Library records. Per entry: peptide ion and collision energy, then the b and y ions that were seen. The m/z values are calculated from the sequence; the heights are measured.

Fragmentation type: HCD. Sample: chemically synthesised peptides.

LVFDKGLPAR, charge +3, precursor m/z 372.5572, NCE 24
756.436  900 = y7
660.372  300 = b6
641.409  1100 = y6
513.314  4199 = y5
501.790  3899 = y9²⁺
456.293  500 = y4
452.256  9999 = y8²⁺
378.722  1600 = y7²⁺
343.209  3401 = y3
321.208  2300 = y6²⁺
246.156  300 = y2
213.160  1200 = b2
175.119  500 = y1
172.108  700 = y3²⁺

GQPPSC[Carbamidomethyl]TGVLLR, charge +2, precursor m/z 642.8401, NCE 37
1099.593  4799 = y10
1002.540  7499 = y9
905.487  5200 = y8
818.455  2700 = y7
658.425  1899 = y6
557.377  1500 = y5
550.300  9999 = y10²⁺
501.774  4199 = y9²⁺
500.355  200 = y4
401.287  600 = y3
288.203  600 = y2
186.087  2199 = b2
175.119  2700 = y1

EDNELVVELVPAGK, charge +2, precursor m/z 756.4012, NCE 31
1153.683  200 = y11
1041.510  200 = b9
1024.640  1000 = y10
928.426  200 = b8
911.556  2800 = y9
812.488  3798 = y8
799.383  200 = b7
713.419  1300 = y7
700.315  600 = b6
601.246  800 = b5
584.377  700 = y6
488.162  1200 = b4
471.293  1200 = y5
372.224  9999 = y4
359.120  800 = b3
275.171  400 = y3
245.077  400 = b2
204.134  700 = y2

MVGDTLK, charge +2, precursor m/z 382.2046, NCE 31
632.361  5698 = y6
533.293  9999 = y5
476.271  600 = y4
361.245  3401 = y3
260.197  2800 = y2
231.116  1000 = b2
147.113  3200 = y1

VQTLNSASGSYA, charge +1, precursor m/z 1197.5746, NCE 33
945.464  300 = b10
869.400  200 = y9
858.432  200 = b9
801.410  300 = b8
756.316  500 = y8
714.378  700 = b7
643.341  1300 = b6
642.273  700 = y7
556.309  1200 = b5
555.241  700 = y6
484.204  1100 = y5
397.172  300 = y4
340.150  400 = y3
329.182  9999 = b3
253.118  1100 = y2
228.134  7299 = b2

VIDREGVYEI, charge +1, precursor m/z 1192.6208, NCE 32
1061.526  3401 = b9
980.468  700 = y8
932.484  900 = b8
865.441  9999 = y7
769.420  700 = b7
670.352  500 = b6
613.330  1300 = b5
484.288  1899 = b4
424.208  200 = y3
328.187  200 = b3
213.160  600 = b2